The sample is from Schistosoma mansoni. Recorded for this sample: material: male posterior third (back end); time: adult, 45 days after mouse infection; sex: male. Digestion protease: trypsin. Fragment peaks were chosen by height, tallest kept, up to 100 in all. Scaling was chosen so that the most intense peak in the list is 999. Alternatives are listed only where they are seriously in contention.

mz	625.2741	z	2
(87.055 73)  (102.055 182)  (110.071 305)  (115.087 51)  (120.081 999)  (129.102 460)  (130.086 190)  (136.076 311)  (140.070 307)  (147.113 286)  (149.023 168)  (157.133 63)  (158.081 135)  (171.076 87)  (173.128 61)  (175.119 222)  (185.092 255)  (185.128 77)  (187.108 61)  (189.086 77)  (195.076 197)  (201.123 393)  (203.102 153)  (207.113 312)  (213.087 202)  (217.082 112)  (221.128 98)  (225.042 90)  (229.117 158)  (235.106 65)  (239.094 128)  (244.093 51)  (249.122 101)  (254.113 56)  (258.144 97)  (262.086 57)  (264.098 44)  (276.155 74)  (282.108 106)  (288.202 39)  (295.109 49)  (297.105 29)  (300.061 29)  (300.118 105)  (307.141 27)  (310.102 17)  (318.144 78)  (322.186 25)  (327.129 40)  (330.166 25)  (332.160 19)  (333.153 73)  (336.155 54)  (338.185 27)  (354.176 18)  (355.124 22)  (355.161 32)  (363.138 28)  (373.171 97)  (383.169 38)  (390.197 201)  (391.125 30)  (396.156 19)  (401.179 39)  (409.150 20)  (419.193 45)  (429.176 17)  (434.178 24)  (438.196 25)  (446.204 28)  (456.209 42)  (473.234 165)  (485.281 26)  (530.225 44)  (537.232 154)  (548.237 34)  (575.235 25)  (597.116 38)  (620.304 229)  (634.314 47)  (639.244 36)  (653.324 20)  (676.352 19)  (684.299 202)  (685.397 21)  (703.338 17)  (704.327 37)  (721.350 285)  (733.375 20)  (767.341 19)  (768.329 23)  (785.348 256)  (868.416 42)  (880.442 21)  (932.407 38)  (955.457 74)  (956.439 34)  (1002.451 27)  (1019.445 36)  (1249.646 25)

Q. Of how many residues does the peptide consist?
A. It has 10 residues.

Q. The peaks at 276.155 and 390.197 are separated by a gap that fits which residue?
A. The gap comes to 114.042. The residue that fits is asparagine (N), residue mass 114.043.

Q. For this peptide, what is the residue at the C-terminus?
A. Lysine [K].

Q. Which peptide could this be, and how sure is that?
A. ETSFTFM(ox)NEK
ID confidence: 0.99

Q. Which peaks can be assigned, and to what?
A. N immonium 87.055; a1 102.055; F immonium 120.081; y1-H2O 129.102; y1-NH3 130.086; y1 147.113; a2 203.102; b2-H2O 213.087; y2-H2O 258.144; y2 276.155; b3-H2O 300.118; int TSF-H2O 318.144; int TSF 336.155; y3-NH3 373.171; y3 390.197; int M(ox)NE 391.125; int TFM(ox) 396.156; int FM(ox)N 409.150; y4-CH4SO 473.234; y4 537.232; b5-H2O 548.237; y5-CH4SO 620.304; y5 684.299; y6-CH4SO 721.350; y6-H2O 767.341; y6 785.348; y7-CH4SO 868.416; y7 932.407; y8 1019.445